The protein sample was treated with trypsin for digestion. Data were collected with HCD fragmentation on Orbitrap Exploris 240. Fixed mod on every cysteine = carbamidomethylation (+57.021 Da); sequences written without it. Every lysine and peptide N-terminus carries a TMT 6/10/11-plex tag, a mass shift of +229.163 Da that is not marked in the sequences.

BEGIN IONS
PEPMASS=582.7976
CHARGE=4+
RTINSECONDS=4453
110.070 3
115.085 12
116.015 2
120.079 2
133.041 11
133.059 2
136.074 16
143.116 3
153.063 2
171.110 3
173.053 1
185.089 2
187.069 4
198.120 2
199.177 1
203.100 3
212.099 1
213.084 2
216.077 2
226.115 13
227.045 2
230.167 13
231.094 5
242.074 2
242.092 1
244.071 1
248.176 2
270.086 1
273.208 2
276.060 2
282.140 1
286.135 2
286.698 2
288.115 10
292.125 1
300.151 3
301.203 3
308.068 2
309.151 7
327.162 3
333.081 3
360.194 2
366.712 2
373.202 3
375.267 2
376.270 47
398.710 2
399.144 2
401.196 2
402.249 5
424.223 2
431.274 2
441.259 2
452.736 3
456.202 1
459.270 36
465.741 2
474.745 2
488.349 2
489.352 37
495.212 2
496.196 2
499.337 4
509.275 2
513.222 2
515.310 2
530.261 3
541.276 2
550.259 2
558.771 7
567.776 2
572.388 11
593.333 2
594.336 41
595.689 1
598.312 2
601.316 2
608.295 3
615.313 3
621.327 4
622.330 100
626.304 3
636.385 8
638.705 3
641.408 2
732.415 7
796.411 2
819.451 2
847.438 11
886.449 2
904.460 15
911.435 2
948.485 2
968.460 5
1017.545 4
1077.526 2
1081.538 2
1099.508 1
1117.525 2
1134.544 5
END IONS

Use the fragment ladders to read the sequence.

The 4+ precursor at m/z 582.7976 corresponds to a neutral mass of 2327.161 Da.

For the y series, read from the C-terminus and start from water plus a proton (19.018):
y1 376.270: +357.252 = K(+229.16)
y2 489.352: +113.082 = L/I
y3 636.385: +147.033 = M(+15.99)
y4 796.411: +160.026 = C(+57.02)
y5 911.435: +115.024 = D
y6 968.460: +57.025 = G
y7 1081.538: +113.078 = L/I
Mass difference, last y ion to MH+: 1246.63 = an open gap

Reading the b ions from the N-terminus, with a proton (1.007) as the start:
b1 301.203: +300.196 = A with the terminal +229.16
b2 402.249: +101.046 = T
b3 459.270: +57.021 = G
b4 622.330: +163.060 = Y
b6 847.438: +225.108 = maybe P + Q; order not shown
b7 948.485: +101.047 = T
b8 1077.526: +129.041 = E
b9 1134.544: +57.018 = G

b 1134.544 plus y 1081.538 differs from the neutral mass plus two protons by 113.09 = L/I

Result: ATGY<225.108>TEGLLGDCM(ox)LK, incomplete where a mass is shown. L stands for leucine or isoleucine, which have the same mass.

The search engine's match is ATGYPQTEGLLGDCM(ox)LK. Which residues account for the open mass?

- PQ: calculated 225.111, observed 225.108
The whole peptide comes to 2327.191 Da, against 2327.161 measured.

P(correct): 99%
Ions assigned:
133.04,Imm-C(cam)
136.07,Imm-Y
143.12,int. GL-CO
171.11,int. GL
173.05,int. GD
187.07,int. EG
198.12,int. PQ-CO
203.10,int. TE-CO
213.08,int. TE-H2O
226.12,int. PQ
230.17,cleaved tag
231.09,int. TE
273.21,a1
276.06,int. DC
282.14,int. EGL-H2O
286.14,int. LGD
288.12,int. TEG
300.15,int. EGL
301.20,b1
308.07,int. CM(ox)
309.15,int. PQT-H2O
327.16,int. PQT
333.08,int. GDC
366.71,y4-CH4SO++
376.27,y1
398.71,y4++
401.20,int. TEGL
402.25,b2
431.27,a3
441.26,b3-H2O
456.20,int. PQTE
459.27,b3
489.35,y2
509.28,y7-CH4SO++
513.22,int. PQTEG
541.28,y7++
572.39,y3-CH4SO
594.34,a4
622.33,b4
626.30,int. PQTEGL
636.39,y3
732.42,y4-CH4SO
796.41,y4
847.44,b6
904.46,y6-CH4SO
911.44,y5
948.49,b7
968.46,y6
1017.55,y7-CH4SO
1077.53,b8
1081.54,y7
1117.53,b9-NH3
1134.54,b9